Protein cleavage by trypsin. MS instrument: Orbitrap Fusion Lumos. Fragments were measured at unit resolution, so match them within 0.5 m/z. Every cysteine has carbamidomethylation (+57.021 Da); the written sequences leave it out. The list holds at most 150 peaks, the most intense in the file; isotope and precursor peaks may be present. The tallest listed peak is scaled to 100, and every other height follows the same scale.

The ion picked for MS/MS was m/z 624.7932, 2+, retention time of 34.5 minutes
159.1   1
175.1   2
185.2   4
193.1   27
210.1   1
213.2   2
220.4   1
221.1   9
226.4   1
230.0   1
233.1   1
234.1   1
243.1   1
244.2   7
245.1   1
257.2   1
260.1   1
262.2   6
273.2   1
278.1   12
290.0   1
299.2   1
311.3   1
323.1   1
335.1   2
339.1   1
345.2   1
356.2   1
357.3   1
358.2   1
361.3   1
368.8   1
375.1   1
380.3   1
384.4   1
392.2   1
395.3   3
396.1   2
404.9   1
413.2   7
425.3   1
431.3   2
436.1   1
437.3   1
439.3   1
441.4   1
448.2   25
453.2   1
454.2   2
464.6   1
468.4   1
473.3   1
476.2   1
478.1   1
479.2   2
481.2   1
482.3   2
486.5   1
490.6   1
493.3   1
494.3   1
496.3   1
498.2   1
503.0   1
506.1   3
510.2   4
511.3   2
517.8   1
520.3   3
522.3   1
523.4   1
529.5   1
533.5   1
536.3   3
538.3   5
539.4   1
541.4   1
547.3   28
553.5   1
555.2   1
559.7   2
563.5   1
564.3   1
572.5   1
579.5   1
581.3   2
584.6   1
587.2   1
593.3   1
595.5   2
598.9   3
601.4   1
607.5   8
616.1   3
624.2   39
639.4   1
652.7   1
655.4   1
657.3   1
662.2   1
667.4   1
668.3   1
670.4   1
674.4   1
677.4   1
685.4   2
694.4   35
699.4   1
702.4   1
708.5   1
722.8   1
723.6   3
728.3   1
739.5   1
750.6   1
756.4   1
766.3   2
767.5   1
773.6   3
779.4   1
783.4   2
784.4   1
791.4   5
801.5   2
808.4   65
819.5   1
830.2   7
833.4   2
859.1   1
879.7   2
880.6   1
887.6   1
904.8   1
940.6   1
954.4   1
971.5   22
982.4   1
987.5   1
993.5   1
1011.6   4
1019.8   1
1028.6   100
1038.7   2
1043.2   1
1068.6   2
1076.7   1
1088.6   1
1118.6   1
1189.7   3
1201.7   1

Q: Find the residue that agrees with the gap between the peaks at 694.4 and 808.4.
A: Here the gap is 114.0, a match for asparagine (N) with its residue mass of 114.0.

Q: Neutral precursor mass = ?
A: With 1.00728 as the proton mass, (m/z − 1.00728) × 2 = 1247.572 Da.

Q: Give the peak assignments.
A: y1 = 175.1 | a2 = 193.1 | b2 = 221.1 | y2-18 = 244.2 | y2 = 262.2 | b3 = 278.1 | a4 = 413.2 | y3-17 = 431.3 | y3 = 448.2 | b5-17 = 538.3 | b5-17 isotope = 539.4 | y4 = 547.3 | b6-17 = 685.4 | y5 = 694.4 | y6-17 = 791.4 | b7 = 801.5 | y6 = 808.4 | y7 = 971.5 | y8-17 = 1011.6 | y8 = 1028.6

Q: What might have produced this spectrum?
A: GYGYNFVWSR
Assignment confidence: secure

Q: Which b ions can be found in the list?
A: b2, b3 and b7.

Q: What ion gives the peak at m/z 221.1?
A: m/z: 221.1 | Ion: b2 | Description: the first 2 residues (GY), charge 1+